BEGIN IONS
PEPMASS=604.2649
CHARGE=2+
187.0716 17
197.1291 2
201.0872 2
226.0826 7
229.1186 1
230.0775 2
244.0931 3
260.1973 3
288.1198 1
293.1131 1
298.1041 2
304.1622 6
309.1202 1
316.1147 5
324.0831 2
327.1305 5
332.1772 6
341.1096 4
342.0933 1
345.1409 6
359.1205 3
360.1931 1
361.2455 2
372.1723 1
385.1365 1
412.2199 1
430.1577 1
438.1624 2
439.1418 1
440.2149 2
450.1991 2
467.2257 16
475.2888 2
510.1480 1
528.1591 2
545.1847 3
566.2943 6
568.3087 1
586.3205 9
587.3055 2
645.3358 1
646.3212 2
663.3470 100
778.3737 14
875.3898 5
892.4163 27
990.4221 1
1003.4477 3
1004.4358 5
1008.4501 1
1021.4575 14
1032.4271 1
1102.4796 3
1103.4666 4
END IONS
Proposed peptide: DAENDPVYER
Confidence: 0.99
Alternatives: none
Mods: none | Elemental formula: C50H74N14O21 | Calculated monoisotopic mass: 1206.5153 Da | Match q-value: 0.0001 | Protein: Nucleoporin NIC96 (NIC96, P34077) | Position in protein: 447-456 | Observed mass: 1206.515 Da | Residues whose order the peaks leave open: D1-A2, E9-R10
Assignments: 663.3470 [y5]; 892.4163 [y7]; 187.0716 [b2]; 467.2257 [y3]; 1021.4575 [y8]; 778.3737 [y6]; 226.0826 [int. EN-H2O]; 566.2943 [y4]; 304.1622 [y2]; 332.1772 [y5++]; 327.1305 [int. NDP]; 316.1147 [b3]; 1004.4358 [y8-NH3]; 875.3898 [y7-NH3]; 341.1096 [int. END-H2O]; 244.0931 [int. EN]; 1003.4477 [y8-H2O]; 545.1847 [b5]; 359.1205 [int. END]; 646.3212 [y5-NH3]; 298.1041 [b3-H2O]; 450.1991 [y3-NH3]; 201.0872 [int. AE]; 230.0775 [int. ND]; 528.1591 [b5-NH3]; 197.1291 [int. PV]; 645.3358 [y5-H2O]; 430.1577 [b4]; 293.1131 [int. YE]; 360.1931 [int. PVY]; 288.1198 [a3]

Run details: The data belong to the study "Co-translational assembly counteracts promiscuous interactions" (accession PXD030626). Sample source (organism): Saccharomyces cerevisiae. Sample details: material: affinity pull-down eluate. Digestion of the proteins employed trypsin. MS/MS acquired on Orbitrap Fusion Lumos. The software merged each recognised isotope cluster into one peak at charge 1.